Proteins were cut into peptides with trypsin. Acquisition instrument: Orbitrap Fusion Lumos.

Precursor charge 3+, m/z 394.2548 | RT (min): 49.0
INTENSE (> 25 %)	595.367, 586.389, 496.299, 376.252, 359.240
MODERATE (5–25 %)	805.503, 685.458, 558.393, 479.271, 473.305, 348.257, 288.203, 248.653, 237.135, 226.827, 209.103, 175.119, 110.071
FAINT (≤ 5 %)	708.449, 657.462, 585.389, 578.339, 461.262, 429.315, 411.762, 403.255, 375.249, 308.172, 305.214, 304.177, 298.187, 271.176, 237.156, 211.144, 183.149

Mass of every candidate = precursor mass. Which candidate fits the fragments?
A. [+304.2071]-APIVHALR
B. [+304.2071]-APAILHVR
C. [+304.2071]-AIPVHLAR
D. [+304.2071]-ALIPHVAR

[+304.2071]-APIVHALR, choice A.

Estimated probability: 0.99
Fragment matches: y1 175.119 | y2 288.203 | y3 359.240 | y4 496.299 | y4(2+) 248.653 | y5 595.367 | y5(2+) 298.187 | y6 708.449 | y7 805.503 | y7(2+) 403.255 | b1 376.252 | b2 473.305 | b3 586.389 | b4 685.458 | b5(2+) 411.762 | y2-NH3 271.176 | y4-NH3 479.271 | y5-NH3 578.339 | a1 348.257 | a3 558.393 | a4 657.462 | internal PI-CO 183.149 | internal HA 209.103 | internal PI 211.144 | internal VH 237.135 | internal VHA 308.172 | H immonium 110.071 | cleaved tag 305.214